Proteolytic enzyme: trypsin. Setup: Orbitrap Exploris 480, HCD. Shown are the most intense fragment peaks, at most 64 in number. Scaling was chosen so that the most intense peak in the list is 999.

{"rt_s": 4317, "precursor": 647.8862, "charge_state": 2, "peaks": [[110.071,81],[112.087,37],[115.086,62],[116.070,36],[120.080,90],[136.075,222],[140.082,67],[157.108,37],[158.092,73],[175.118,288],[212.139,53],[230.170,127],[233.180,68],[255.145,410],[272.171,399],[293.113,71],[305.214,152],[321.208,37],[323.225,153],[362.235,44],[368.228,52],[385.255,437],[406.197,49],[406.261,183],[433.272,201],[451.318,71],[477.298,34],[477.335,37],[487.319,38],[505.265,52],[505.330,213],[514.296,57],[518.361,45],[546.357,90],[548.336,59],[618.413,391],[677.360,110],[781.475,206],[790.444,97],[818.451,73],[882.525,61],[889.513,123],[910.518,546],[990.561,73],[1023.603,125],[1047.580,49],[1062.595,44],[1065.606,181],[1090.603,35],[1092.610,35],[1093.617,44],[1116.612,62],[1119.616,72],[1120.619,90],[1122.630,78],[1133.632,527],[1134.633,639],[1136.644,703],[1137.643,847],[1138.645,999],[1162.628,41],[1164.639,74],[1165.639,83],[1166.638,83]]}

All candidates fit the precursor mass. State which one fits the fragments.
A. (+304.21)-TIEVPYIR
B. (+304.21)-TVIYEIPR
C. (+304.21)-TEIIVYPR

(+304.21)-TVIYEIPR (B).

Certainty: 99%
Annotated peaks: 112.087 is Imm-R-17, 136.075 is Imm-Y, 157.108 is y1-18, 158.092 is y1-17, 175.118 is y1, 255.145 is y2-17, 272.171 is y2, 305.214 is tag ion, 368.228 is y3-17, 385.255 is y3, 406.197 is int. IYE, 406.261 is b1, 477.335 is a2, 487.319 is b2-18, 505.265 is int. VIYE, 505.330 is b2, 514.296 is y4, 618.413 is b3, 677.360 is y5, 781.475 is b4, 790.444 is y6, 882.525 is a5, 889.513 is y7, 910.518 is b5, 1023.603 is b6